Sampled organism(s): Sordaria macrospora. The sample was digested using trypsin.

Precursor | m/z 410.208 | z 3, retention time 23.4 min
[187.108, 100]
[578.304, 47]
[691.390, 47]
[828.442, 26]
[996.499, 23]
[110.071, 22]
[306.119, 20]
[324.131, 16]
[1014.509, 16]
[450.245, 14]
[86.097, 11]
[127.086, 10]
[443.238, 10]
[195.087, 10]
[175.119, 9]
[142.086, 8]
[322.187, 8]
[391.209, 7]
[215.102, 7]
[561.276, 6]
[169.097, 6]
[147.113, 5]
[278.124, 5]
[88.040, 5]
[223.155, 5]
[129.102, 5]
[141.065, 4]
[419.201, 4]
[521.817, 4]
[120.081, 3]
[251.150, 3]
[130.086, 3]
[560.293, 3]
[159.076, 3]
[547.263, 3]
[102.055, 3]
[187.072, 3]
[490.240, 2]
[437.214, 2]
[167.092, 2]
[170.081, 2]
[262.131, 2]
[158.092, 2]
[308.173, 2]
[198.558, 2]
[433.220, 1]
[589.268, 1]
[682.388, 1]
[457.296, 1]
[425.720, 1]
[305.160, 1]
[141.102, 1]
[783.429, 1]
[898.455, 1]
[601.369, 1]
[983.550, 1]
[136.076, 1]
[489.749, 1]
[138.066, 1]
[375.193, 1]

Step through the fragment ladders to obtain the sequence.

In neutral form, the 3+ precursor at m/z 410.208 has a mass of 1227.602 Da.

In the y series, reading runs from the C-terminus and begins at water plus a proton (19.018):
y1 175.119: +156.101 = R
y2 322.187: +147.068 = F
y3 450.245: +128.058 = Q
y4 578.304: +128.059 = Q
y5 691.390: +113.086 = L/I
y6 828.442: +137.052 = H
y? 1014.509: +186.067 = a gap that fits W, or A + D, or E + G (order open)
What is left from the last y ion to MH+: 214.10 = a gap that fits D + V (order open)

From these steps alone: <gap 214.10><gap 186.067>HLQQFR. Each L may be isoleucine.

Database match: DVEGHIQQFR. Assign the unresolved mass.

DV accounts for the 214.10 gap (calc. 214.095).
EG accounts for the 186.067 gap (calc. 186.064).
Its calculated mass is 1227.600 Da, and the precursor gives 1227.602.

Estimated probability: 0.99
Peak assignments: 175.119 y1, 322.187 y2, 450.245 y3, 578.304 y4, 691.390 y5, 828.442 y6, 443.238 y7(2+), 1014.509 y8, 215.102 b2, 158.092 y1-17, 305.160 y2-17, 433.220 y3-17, 560.293 y4-18, 561.276 y4-17, 996.499 y8-18, 88.040 a1, 187.108 a2, 159.076 internal-EG-28, 167.092 internal-GH-28, 187.072 internal-EG, 195.087 internal-GH, 223.155 internal-HI-28, 251.150 internal-HI, 306.119 internal-EGH-18, 308.173 internal-GHI, 324.131 internal-EGH, 437.214 internal-EGHI, 86.097 imm(L/I), 102.055 imm(E), 110.071 imm(H), 120.081 imm(F)